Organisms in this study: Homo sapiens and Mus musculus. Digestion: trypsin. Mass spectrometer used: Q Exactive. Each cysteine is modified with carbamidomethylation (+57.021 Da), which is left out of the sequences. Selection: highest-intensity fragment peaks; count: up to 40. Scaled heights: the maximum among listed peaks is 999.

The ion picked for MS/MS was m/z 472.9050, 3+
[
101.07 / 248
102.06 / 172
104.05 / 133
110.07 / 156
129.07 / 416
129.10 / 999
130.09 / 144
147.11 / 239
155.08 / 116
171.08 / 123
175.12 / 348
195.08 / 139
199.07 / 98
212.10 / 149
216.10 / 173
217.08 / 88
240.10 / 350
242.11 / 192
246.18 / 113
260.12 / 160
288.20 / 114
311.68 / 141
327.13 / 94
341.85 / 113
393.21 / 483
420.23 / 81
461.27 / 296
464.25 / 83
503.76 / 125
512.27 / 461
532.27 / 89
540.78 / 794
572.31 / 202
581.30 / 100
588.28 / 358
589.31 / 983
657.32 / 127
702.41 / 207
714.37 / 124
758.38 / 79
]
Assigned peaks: y1 +R = 175.12 | y6²⁺ = 420.23 | y8²⁺ +PS = 512.27 | y9²⁺ +G = 540.78 | y10²⁺ +P = 589.31 | y10³⁺ = 393.21 | b2 +(pyro)-QQ = 240.10 | y8-NH3²⁺ = 503.76 | y9-NH3²⁺ = 532.27 | a2 = 212.10 | internal GPS = 242.11 | imm. Q = 101.07 | imm. E = 102.06 | imm. H = 110.07
Putative peptide: (pyro)-QQPGPSEHIERR (90%)
Formula: C59H93N21O20
Calculated mass: 1415.6906 Da
Mass error: +1.8 ppm
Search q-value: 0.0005
Protein: Vasodilator-stimulated phosphoprotein (VASP, P50552)
Organism: Homo sapiens
Neutral mass: 1415.693 Da
Residues the ladder does not order: Q1-Q2, P5-S6, E7-R11